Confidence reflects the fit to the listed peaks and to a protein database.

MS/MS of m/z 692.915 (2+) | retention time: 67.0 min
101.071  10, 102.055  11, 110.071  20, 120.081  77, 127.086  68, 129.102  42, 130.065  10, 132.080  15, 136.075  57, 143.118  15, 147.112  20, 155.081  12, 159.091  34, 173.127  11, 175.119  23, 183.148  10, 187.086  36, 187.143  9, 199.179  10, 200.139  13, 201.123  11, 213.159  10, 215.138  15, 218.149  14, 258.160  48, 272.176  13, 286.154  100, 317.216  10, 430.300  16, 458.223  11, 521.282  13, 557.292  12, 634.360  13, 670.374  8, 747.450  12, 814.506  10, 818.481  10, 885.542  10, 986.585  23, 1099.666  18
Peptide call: VWITAGDIVLVAK - 99%
Modified residues: none
Elemental formula: C66H109N15O17
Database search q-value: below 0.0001
Residues whose order the peaks leave open: V1-W2, G6-V9
Labelled peaks: 147.112 y1+ | 218.149 y2+ | 317.216 y3+ | 430.300 y4+ | 814.506 y8+ | 885.542 y9+ | 986.585 y10+ | 1099.666 y11+ | 286.154 b2+ | 129.102 y1-H2O+ | 200.139 y2-H2O+ | 201.123 y2-NH3+ | 258.160 a2+ | 159.091 Imm-W

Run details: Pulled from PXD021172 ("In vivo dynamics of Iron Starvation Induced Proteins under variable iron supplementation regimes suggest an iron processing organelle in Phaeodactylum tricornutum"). The sample under study is from Phaeodactylum tricornutum. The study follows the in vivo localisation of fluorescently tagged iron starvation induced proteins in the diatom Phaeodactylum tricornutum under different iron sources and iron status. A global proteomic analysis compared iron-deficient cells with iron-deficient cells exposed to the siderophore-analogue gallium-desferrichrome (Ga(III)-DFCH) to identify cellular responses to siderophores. Conditions of this sample: material: cells. Digestion enzyme: trypsin. Source instrument: Q Exactive Plus.